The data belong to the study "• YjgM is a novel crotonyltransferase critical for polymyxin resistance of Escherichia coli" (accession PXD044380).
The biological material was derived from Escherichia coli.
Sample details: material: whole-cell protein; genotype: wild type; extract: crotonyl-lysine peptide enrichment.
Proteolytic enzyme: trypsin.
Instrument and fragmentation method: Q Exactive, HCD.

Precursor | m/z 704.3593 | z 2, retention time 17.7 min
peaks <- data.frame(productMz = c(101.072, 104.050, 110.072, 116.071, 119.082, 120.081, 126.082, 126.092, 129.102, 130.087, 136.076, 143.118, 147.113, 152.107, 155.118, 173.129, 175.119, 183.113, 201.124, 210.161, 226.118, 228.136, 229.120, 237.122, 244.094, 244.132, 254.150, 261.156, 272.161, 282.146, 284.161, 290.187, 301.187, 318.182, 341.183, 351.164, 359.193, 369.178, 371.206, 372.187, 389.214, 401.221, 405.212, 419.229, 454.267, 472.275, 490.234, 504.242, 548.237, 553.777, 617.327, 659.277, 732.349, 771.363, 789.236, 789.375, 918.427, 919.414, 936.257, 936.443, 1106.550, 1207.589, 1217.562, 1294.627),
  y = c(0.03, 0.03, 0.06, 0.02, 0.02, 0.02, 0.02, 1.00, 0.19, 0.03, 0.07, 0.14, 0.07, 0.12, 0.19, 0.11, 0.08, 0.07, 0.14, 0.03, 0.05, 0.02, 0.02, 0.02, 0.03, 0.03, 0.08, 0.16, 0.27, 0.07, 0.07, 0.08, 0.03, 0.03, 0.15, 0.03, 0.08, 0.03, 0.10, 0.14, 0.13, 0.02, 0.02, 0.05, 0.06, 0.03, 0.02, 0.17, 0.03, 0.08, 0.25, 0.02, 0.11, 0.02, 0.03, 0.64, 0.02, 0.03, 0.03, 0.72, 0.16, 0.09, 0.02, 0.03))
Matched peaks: y1 (147.113) | y2 (261.156) | y3 (389.214) | y4 (504.242) | y5 (617.327) | y6 (732.349) | y7 (789.375) | y8 (936.443) | y9 (1106.550) | y9++ (553.777) | y10 (1207.589) | y11 (1294.627) | b2 (201.124) | b4 (472.275) | y1-H2O (129.102) | y1-NH3 (130.087) | y2-NH3 (244.132) | y3-H2O (371.206) | y3-NH3 (372.187) | y7-H2O (771.363) | y8-H2O (918.427) | y8-NH3 (919.414) | b2-H2O (183.113) | b3-H2O (284.161) | b4-H2O (454.267) | a2 (173.129) | int DL (229.120) | int DQ (244.094) | int TK(ac)-H2O (254.150) | int TK(ac) (272.161) | int K(ac)F-CO (290.187) | int K(ac)F (318.182) | int STK(ac)-H2O (341.183) | int STK(ac) (359.193) | int TK(ac)F-H2O (401.221) | int TK(ac)F (419.229) | imm Q (101.072) | imm F (120.081) | imm K(ac)-NH3 (126.092) | imm K(ac) (143.118)
Best candidate: LSTK(ac)FGDLDQNK
Estimated probability: 90%
PTMs: acetylation on K4 | Elemental formula: C61H98N16O22 | Precursor mass error: -0.1 ppm | Backbone bonds with an ion: 11 of 11 | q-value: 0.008 | Protein: tRNA sulfurtransferase (thiI, P77718) | Organism: Escherichia coli | Order not shown by the fragments: none